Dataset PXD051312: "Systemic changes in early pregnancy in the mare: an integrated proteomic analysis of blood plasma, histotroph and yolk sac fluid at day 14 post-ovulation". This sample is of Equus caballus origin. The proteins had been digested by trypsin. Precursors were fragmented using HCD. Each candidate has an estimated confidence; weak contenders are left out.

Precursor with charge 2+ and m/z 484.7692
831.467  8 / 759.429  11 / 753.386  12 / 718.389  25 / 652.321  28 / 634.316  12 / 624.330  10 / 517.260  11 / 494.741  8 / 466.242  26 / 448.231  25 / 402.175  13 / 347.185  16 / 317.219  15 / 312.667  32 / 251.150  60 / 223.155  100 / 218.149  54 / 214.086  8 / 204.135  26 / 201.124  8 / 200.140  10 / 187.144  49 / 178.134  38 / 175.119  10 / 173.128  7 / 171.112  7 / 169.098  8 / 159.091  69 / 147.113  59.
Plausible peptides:
1. HINTWVAK (prob. 0.99)
Theoretical neutral mass: 967.5240 Da
Share of listed intensity explained: 71%
Bonds covered: 6 of 7
Taxon: Equus caballus
Measured neutral mass: 967.524 Da
Matched peaks: 147.11 y1 | 159.09 imm. W | 171.11 VA internal | 200.14 y2-18 | 201.12 y2-17 | 218.15 y2 | 223.16 a2 | 251.15 b2 | 317.22 y3 | 347.19 b3-18 | 402.18 NTW internal | 448.23 b4-18 | 466.24 b4 | 624.33 a5 | 634.32 b5-18 | 652.32 b5 | 718.39 y6 | 831.47 y7